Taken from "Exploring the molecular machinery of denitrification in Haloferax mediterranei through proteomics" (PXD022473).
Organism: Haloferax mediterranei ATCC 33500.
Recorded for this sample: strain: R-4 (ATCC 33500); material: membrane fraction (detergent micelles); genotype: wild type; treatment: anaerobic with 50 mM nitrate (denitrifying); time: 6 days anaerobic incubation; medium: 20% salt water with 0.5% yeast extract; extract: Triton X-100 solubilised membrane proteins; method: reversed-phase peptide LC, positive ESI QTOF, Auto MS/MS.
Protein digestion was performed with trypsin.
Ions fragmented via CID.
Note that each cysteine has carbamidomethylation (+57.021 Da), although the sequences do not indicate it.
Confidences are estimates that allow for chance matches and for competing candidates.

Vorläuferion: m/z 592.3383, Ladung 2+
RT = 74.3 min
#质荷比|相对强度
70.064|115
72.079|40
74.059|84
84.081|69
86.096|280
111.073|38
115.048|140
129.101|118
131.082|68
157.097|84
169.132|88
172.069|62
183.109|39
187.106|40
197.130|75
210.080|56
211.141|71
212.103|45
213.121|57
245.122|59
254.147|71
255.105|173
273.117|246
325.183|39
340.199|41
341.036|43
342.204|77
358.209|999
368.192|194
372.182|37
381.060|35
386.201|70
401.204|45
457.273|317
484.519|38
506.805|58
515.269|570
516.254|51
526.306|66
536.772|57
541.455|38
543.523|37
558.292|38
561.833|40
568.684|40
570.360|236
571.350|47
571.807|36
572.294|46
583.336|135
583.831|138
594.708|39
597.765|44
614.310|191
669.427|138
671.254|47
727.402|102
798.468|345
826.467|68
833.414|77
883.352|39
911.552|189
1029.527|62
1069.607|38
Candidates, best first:
1. [Carbamyl]-AGTIEVLVPGGK: very likely
Monoisotopic mass: 1182.6608 Da; Error: +1.0 ppm; Explained intensity: 70%; Bonds covered: 8 of 11; Protein: Large ribosomal subunit protein uL11 (rplK, I3R886); Residues: 2-13; Species: Haloferax mediterranei; Order not shown by the fragments: P9-K12
Peak labels:
70.064 Imm-P
72.079 Imm-V
74.059 Imm-T
84.081 Imm-K-NH3
86.096 Imm-L/I
115.048 b1
129.101 y1-H2O
172.069 b2
187.106 y2-NH3
212.103 int(PGG)
245.122 a3
254.147 int(VPG)
255.105 b3-H2O
273.117 b3
340.199 y4-H2O
358.209 y4
368.192 b4-H2O
386.201 b4
401.204 int(GTIE)
457.273 y5
506.805 y10++
526.306 y11-H2O++
570.360 y6
583.336 p-H2O++
583.831 p-NH3++
614.310 b6
669.427 y7
727.402 b7
798.468 y8
826.467 b8
911.552 y9
1069.607 y11